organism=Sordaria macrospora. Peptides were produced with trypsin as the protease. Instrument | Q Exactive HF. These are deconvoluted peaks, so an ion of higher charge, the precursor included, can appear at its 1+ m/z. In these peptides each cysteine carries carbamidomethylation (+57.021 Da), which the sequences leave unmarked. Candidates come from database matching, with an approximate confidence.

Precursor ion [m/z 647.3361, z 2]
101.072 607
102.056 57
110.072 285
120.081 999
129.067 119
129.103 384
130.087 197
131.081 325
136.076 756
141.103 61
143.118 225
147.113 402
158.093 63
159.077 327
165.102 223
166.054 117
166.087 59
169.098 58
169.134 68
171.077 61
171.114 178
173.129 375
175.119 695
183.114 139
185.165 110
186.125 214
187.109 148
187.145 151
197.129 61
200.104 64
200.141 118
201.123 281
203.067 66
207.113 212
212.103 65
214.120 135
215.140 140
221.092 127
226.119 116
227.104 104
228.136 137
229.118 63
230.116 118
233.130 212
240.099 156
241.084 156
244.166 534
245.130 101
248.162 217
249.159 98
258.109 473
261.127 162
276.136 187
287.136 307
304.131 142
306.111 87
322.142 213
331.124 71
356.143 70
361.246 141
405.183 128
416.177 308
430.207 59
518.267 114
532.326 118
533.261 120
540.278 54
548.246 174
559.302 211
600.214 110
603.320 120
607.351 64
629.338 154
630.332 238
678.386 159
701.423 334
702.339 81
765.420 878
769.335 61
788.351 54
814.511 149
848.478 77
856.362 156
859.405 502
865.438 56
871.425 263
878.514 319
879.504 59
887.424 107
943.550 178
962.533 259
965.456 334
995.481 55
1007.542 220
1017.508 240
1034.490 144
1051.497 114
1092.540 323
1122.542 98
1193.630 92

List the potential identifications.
{"SAQEISAM[Oxidation]VLTK": "high, 99%"}

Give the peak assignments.
y7+ at 765.420; imm Q at 101.072; y1+ at 147.113; y1-H2O+ at 129.103; y7-CH4SO+ at 701.423; b2+ at 159.077; a2+ at 131.081; y8+ at 878.514; b4+ at 416.177; b3+ at 287.136; y9+ at 1007.542; y2+ at 248.162; y10-H2O++ at 559.302; y1-NH3+ at 130.087; y9-CH4SO+ at 943.550; y6+ at 678.386; y8-CH4SO+ at 814.511; y3+ at 361.246; SAM[Oxidation]V internal at 405.183; SAM[Oxidation] internal at 306.111; y5+ at 607.351; imm E at 102.056

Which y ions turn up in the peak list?
y1, y2, y3, y5, y6, y7, y8 and y9.

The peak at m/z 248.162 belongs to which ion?
The m/z 248.162 peak is y2+, meaning the last 2 residues (TK), charge 1+.